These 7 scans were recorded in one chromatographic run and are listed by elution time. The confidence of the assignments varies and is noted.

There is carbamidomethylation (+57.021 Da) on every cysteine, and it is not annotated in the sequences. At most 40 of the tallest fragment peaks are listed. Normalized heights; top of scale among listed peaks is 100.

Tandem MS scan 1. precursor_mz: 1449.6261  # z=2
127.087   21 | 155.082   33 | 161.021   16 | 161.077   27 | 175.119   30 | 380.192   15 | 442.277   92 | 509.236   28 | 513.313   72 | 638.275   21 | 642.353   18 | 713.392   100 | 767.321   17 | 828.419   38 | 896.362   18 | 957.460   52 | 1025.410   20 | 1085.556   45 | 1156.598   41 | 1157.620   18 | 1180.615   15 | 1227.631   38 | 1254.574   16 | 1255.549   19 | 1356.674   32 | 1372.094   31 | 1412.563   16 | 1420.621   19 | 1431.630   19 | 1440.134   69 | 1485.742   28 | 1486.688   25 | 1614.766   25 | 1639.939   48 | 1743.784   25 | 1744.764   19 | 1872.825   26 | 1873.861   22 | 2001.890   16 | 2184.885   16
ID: GPPQEEEEEEEEEEAAKEDAEAPGLR via the M+1 peak, confident
Formula: C118H181N31O54
Calculated monoisotopic mass: 2896.2370 Da
Protein: Hepatoma-derived growth factor (HDGF, Q9XSK7)
Interpreted peaks:
175.119 → y1+
442.277 → y4+
513.313 → y5+
642.353 → y6+
713.392 → y7+
828.419 → y8+
957.460 → y9+
1085.556 → y10+
1156.598 → y11+
1227.631 → y12+
1356.674 → y13+
1614.766 → y15+
1743.784 → y16+
1872.825 → y17+
2001.890 → y18+
1372.094 → y24++
1420.621 → y25++
155.082 → b2+
380.192 → b4+
509.236 → b5+
638.275 → b6+
767.321 → b7+
896.362 → b8+
1025.410 → b9+
2184.885 → b19+
127.087 → a2+
1440.134 → p-H2O++

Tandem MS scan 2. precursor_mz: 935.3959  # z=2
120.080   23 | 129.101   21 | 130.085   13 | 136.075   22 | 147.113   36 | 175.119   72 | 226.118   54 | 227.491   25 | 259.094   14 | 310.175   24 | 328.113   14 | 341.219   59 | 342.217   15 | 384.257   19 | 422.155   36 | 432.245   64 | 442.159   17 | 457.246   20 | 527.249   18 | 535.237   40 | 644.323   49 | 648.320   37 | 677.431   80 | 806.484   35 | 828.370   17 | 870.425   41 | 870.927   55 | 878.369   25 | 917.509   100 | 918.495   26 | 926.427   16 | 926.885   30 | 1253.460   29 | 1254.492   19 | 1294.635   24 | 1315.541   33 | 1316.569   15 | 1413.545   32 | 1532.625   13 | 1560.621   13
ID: NPDDITQEEYGEFYK and a sodium ion in place of a proton (+21.982 Da), position not fixed by the fragments, fairly confident
Interpreted peaks:
147.113 → y1+
310.175 → y2+
457.246 → y3+
828.370 → y6+
1315.541 → y10+
878.369 → y14++
442.159 → b4+
1413.545 → b12+
1560.621 → b13+
129.101 → y1-H2O+
130.085 → y1-NH3+
1532.625 → a13+
926.885 → p-NH3++
328.113 → int PDD
422.155 → int EEY
120.080 → imm. F
136.075 → imm. Y

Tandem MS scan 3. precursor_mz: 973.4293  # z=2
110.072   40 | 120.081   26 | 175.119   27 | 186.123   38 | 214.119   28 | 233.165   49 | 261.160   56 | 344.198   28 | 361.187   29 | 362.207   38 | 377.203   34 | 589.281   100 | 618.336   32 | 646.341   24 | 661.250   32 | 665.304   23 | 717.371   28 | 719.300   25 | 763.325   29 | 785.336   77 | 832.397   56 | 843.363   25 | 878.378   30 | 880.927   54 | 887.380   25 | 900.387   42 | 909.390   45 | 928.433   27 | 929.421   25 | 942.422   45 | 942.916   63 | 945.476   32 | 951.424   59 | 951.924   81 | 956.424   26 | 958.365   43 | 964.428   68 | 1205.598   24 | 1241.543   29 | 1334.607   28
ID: unassigned

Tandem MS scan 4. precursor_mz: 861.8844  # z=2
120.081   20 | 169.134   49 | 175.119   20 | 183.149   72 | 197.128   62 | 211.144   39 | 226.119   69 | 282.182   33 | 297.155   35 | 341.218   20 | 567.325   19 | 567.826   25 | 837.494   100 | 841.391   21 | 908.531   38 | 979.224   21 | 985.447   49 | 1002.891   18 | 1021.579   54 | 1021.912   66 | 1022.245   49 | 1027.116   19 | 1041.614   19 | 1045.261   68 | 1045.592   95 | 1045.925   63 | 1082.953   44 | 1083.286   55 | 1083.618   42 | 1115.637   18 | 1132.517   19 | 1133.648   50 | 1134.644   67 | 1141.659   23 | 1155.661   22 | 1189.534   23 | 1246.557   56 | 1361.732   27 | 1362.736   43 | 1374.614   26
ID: GSGFGAGGFGSGFGGSFGGR, fairly confident
Formula: C76H103N23O24
Calculated monoisotopic mass: 1721.7546 Da
Protein: KRT4 protein (KRT4, A4IFP2)
Interpreted peaks:
175.119 → y1+
841.391 → y9+
985.447 → y11+
1132.517 → y12+
1189.534 → y13+
1246.557 → y14+
1374.614 → y16+
120.081 → imm. F

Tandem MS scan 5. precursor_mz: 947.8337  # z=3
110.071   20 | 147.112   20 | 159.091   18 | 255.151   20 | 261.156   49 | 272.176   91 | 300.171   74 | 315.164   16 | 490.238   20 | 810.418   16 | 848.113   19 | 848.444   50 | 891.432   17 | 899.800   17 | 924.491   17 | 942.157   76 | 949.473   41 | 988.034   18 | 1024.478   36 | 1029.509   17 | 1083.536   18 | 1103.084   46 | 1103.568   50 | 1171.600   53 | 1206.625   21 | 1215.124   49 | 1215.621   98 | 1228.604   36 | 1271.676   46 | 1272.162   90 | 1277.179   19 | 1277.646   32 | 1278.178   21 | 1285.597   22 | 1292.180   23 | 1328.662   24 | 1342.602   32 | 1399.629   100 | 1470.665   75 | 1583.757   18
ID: no confident match

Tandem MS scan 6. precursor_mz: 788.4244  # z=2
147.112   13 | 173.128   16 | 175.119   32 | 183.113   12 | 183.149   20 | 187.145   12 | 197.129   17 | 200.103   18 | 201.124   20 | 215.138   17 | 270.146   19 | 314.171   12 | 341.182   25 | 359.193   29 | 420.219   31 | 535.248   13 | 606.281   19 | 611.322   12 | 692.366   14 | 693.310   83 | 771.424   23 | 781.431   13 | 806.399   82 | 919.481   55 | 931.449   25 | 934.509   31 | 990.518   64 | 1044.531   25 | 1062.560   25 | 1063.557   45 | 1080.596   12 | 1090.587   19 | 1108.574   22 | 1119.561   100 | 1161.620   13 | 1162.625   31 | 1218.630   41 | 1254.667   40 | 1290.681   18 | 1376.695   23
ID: LTAQVEQLELFQ[+0.9840]R, tentative or LTAQVEQ[+0.9840]LELFQR, tentative
Too few site-determining ions to place the modification firmly.
Protein: Nuclear mitotic apparatus protein 1 (NUMA1, A0ABI0P0E9)
Interpreted peaks under the best match:
175.119 → y1+
934.509 → y7+
1063.557 → y8+
1162.625 → y9+
1290.681 → y10+
215.138 → b2+
197.129 → b2-H2O+
1108.574 → b10-NH3+
1254.667 → b11-H2O+
187.145 → a2+

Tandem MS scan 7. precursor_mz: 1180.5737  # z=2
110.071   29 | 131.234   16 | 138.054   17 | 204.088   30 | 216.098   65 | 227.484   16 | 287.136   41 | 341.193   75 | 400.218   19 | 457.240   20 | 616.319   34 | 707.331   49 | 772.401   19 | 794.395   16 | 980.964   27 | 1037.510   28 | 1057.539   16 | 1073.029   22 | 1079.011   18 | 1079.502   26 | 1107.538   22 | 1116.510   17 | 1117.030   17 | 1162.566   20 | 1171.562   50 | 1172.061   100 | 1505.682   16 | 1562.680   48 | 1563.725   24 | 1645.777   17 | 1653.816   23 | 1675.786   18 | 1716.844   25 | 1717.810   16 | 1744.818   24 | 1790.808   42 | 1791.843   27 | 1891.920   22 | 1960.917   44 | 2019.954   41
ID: not identified

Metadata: The origin of the sample is Bos taurus. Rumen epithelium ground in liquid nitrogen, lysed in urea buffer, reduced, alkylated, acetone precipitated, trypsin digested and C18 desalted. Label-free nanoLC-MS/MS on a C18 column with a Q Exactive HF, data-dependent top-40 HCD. Recorded for this sample: strain: Holstein; material: rumen epithelium. Proteolysis was carried out with trypsin. Fragmentation by HCD; spectra measured on Q Exactive HF.